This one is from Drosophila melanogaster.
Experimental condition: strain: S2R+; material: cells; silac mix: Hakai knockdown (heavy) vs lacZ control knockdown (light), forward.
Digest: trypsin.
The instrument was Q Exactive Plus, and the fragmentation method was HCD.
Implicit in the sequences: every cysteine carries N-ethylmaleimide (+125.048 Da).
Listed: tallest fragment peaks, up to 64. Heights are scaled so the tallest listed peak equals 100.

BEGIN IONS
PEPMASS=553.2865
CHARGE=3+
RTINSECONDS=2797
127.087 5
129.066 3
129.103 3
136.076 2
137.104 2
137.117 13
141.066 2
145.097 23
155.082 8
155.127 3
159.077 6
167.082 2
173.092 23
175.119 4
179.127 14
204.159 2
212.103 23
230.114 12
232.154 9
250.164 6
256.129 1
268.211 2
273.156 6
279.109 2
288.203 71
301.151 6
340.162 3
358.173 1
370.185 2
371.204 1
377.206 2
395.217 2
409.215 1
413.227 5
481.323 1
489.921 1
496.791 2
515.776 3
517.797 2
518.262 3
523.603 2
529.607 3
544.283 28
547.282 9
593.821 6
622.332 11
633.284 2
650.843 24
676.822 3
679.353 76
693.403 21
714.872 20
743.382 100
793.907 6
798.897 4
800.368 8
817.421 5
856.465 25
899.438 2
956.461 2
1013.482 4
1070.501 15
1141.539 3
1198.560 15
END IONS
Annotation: 129.066 [internal GA], 136.076 [imm(Y)], 141.066 [internal TG-H2O], 145.097 [a2], 155.082 [b2-H2O], 159.077 [internal TG], 173.092 [b2], 175.119 [y1], 212.103 [b3-H2O], 230.114 [b3], 273.156 [a4], 288.203 [y2], 301.151 [b4], 340.162 [b5-H2O], 358.173 [b5], 409.215 [y7++], 515.776 [y9++], 529.607 [y17+++], 544.283 [y10++], 547.282 [p-H2O+++], 593.821 [y11++], 622.332 [y12++], 650.843 [y13++], 676.822 [b16-H2O++], 679.353 [y14++], 714.872 [y15++], 743.382 [y16++], 793.907 [y17++], 817.421 [y7]
Possible identities:
1. ATGAGGGVGGRPGPYDIR [0.99]
PTMs: none
Chemical formula: C70H112N24O23
Calculated monoisotopic mass: 1656.8332 Da
Bond coverage: 12 of 17
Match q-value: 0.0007
Protein: Glorund, isoform D (glo, A0ACD4DAT6)
Precursor neutral mass: 1656.838 Da
Stretches of unproven order: G10-R11, P12-D16